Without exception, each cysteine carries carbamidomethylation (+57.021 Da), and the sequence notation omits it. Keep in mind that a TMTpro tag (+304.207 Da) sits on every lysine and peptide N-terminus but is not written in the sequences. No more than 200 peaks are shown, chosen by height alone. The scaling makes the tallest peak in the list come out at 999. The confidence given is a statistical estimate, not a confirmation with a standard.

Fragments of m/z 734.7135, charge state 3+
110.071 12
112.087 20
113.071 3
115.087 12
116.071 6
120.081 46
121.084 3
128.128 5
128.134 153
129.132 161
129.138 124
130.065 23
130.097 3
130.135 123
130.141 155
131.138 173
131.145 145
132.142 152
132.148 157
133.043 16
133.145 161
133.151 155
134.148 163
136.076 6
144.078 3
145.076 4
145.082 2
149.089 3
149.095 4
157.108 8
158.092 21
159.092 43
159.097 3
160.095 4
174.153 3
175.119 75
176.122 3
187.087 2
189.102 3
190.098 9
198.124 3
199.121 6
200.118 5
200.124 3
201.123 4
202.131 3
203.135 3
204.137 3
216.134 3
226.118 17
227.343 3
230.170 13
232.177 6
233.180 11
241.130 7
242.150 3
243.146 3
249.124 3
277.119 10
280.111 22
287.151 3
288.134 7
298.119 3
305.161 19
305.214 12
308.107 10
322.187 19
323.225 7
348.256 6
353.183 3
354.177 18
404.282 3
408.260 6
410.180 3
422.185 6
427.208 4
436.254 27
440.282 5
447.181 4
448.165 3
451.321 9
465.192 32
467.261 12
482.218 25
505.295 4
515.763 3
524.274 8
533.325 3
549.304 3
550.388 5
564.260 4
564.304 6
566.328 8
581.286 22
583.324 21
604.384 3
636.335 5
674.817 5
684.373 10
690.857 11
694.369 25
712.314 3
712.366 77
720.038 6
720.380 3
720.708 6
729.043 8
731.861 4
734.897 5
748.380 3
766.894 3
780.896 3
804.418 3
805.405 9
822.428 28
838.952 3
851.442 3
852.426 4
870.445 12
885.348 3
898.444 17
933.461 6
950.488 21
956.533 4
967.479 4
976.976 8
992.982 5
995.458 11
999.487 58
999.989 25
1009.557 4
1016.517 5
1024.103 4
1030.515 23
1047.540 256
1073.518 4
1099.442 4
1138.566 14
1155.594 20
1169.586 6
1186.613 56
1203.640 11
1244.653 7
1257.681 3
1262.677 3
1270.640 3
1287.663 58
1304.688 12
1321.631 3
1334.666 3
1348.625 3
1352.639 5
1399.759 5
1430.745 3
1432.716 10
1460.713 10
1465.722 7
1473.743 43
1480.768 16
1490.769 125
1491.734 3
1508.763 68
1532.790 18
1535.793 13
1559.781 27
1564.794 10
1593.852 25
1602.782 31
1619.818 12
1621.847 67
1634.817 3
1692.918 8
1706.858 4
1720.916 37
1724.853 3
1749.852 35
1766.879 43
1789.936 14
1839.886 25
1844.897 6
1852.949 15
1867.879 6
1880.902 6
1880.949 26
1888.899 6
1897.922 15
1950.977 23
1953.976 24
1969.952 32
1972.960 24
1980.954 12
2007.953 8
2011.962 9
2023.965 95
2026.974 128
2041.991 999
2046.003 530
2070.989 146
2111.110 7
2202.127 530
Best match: MFEWTRPQQLVCFR (very high)
PTMs: only the fixed ones
Molecular formula: C94[13C]7H153N25[15N]2O24S2
Intensity explained: 60%
Bonds covered: 13 of 13
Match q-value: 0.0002
Organism: Rattus norvegicus
Neutral mass: 2201.119 Da
Order not fixed by the main ion series: none
Assignments: y1 = 175.119 | y2 = 322.187 | y3 = 482.218 | y4 = 581.286 | y5 = 694.369 | y6 = 822.428 | y7 = 950.488 | y8 = 1047.540 | y8^2 = 524.274 | y9 = 1203.640 | y10 = 1304.688 | y11 = 1490.769 | y12 = 1619.818 | y13 = 1766.879 | b1 = 436.254 | b2 = 583.324 | b3 = 712.366 | b4 = 898.444 | b5 = 999.487 | b6 = 1155.594 | b8^2 = 690.857 | b9 = 1508.763 | b10 = 1621.847 | b11 = 1720.916 | b12 = 1880.949 | y1-H2O = 157.108 | y1-NH3 = 158.092 | y2-NH3 = 305.161 | y3-NH3 = 465.192 | y4-NH3 = 564.260 | y6-NH3 = 805.405 | y7-NH3 = 933.461 | y8-NH3 = 1030.515 | y8-NH3^2 = 515.763 | y9-NH3 = 1186.613 | y10-NH3 = 1287.663 | y11-NH3 = 1473.743 | y12-NH3 = 1602.782 | y13-NH3 = 1749.852 | b6-NH3 = 1138.566 | b9-NH3 = 1491.734 | a1 = 408.260 | a3 = 684.373 | a4 = 870.445 | a9 = 1480.768 | a10 = 1593.852 | a11 = 1692.918 | a12 = 1852.949 | parent-NH3^3 = 729.043 | parent = 2202.127 | internal-PQQ = 354.177 | internal-PQQL = 467.261 | internal-PQQLV = 566.328 | imm R-NH3 = 112.087 | imm F = 120.081 | imm C(cam) = 133.043 | imm W = 159.092 | cleaved tag = 305.214 | tag reporter = 128.128 | tag reporter = 128.134 | tag reporter = 129.132 | tag reporter = 129.138 | tag reporter = 130.135 | tag reporter = 130.141 | tag reporter = 131.138 | tag reporter = 131.145 | tag reporter = 132.142 | tag reporter = 132.148 | tag reporter = 133.145 | tag reporter = 133.151 | tag reporter = 134.148 | imm F isotope = 121.084 | y1-NH3 isotope = 159.097 | imm W isotope = 160.095 | y1 isotope = 176.122

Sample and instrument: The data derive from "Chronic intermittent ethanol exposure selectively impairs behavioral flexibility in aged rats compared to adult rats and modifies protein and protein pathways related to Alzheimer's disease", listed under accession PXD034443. Sample: Rattus norvegicus. Sample conditions: material: hippocampus; time: aged (70 weeks old at start); tmt mix: ethanol gavage and water gavage rats; fraction: 21. The peptides come from proteins digested with trypsin. Instrument = Q Exactive HF.